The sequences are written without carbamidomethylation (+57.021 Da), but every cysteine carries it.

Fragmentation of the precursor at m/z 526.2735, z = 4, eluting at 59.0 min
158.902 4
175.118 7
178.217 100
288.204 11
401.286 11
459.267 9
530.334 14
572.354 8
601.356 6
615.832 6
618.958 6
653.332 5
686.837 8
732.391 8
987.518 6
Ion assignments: 175.118 [y1 +R], 288.204 [y2 +I], 401.286 [y3 +I], 530.334 [y4 +E], 601.356 [y5 +A], 686.837 [b11++]
First choice: TDIK(+114.04)VVDRDSEEAEIIR
Confidence: high
Mods: a diglycine remnant of ubiquitin on K4
Chemical formula: C87H148N26O34
Calculated monoisotopic mass: 2101.0651 Da
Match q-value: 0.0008
Source protein: Poly [ADP-ribose] polymerase 1 (PARP1, P09874)
Neutral mass: 2101.065 Da
Stretches of unproven order: T1-E11

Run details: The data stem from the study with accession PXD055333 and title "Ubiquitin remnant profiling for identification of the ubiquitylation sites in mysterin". The origin of the sample is Homo sapiens. Conditions of this sample: strain: HEK293T; material: cells; genotype: mysterin RZ finger mutant (H4509A) overexpression; extract: K-ε-GG ubiquitin remnant peptide enrichment. Proteins were proteolysed with trypsin. Instrument: Orbitrap Fusion Lumos (fragmentation by HCD).